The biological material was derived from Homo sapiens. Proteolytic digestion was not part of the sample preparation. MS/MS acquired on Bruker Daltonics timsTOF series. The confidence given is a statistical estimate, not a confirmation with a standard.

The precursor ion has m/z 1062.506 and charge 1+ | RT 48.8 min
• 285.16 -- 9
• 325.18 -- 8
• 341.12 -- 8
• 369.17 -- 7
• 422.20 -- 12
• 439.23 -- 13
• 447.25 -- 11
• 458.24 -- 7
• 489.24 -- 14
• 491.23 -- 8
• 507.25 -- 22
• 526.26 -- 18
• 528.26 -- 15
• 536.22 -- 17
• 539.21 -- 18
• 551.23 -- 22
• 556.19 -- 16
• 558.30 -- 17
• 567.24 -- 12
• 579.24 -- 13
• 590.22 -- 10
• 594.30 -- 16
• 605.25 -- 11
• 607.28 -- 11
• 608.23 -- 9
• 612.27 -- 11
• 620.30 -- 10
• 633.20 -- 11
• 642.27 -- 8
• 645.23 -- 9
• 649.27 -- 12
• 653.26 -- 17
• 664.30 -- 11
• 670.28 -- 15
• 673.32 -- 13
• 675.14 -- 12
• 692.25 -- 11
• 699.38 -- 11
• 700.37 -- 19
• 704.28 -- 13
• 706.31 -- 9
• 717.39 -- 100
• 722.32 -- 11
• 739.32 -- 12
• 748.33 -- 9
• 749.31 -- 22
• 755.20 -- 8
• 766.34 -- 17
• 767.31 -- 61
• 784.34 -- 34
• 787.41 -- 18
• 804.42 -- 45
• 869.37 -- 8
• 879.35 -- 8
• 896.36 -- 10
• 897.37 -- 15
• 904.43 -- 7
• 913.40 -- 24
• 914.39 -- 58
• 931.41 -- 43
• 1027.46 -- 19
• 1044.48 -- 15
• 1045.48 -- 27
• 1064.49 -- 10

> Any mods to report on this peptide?
No, none to report.

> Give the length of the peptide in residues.
Peptide length = 9 residues.

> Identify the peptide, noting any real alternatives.
  EESPLNNFL (confidence 99%)

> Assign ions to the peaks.
507.25 is y4, 717.39 is y6, 804.42 is y7, 784.34 is b7, 931.41 is b8, 489.24 is y4-18, 700.37 is y6-17, 653.26 is b6-17, 767.31 is b7-17, 913.40 is b8-18, 914.39 is b8-17, 1044.48 is prec-18, 1045.48 is prec-17, 325.18 is internal PLN, 439.23 is internal PLNN

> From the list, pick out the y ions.
y4, y6 and y7.

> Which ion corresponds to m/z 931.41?
m/z: 931.41 | Ion: b8 | Description: the first 8 residues (EESPLNNF), charge 1+

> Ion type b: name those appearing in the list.
b7 and b8.

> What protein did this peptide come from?
GDP-fucose protein O-fucosyltransferase 4 (FUT11, Q495W5), residues 147 to 155.